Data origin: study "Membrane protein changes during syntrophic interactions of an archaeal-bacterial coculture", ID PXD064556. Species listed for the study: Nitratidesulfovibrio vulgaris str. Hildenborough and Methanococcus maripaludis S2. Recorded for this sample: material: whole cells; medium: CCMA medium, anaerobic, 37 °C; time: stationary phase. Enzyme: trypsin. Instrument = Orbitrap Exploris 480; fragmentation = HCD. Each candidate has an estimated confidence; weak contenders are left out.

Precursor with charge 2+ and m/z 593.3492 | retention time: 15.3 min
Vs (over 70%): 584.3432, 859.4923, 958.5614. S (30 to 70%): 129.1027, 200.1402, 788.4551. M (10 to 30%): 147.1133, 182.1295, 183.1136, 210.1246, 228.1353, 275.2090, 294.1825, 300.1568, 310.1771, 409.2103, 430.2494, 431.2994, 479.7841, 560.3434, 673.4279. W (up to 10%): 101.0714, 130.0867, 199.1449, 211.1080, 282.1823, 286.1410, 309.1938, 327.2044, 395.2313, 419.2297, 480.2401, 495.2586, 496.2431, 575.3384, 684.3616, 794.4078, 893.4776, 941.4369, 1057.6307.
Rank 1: QVVADLEGVKK
P(correct): 99%
Other contenders: none
PTMs: none | Molecular formula: C52H92N14O17 | Calculated mass: 1184.6765 Da | Precursor error: +6.2 ppm | Cleavages seen: 9 of 10 | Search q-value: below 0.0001
Labelled peaks:
a1: 101.07
y1-H2O: 129.10
y1-NH3: 130.09
y1: 147.11
VV internal: 199.14
a2: 200.14
b2-H2O: 210.12
b2-NH3: 211.11
b2: 228.14
y2: 275.21
VAD internal: 286.14
ADL internal: 300.16
b3-H2O: 309.19
b3-NH3: 310.18
b3: 327.20
y8++: 430.25
y4: 431.30
y9++: 479.78
b5-H2O: 495.26
b5-NH3: 496.24
y5: 560.34
p-H2O++: 584.34
y6: 673.43
y7: 788.46
b8-H2O: 794.41
y8: 859.49
b9-H2O: 893.48
y9: 958.56
y10: 1057.63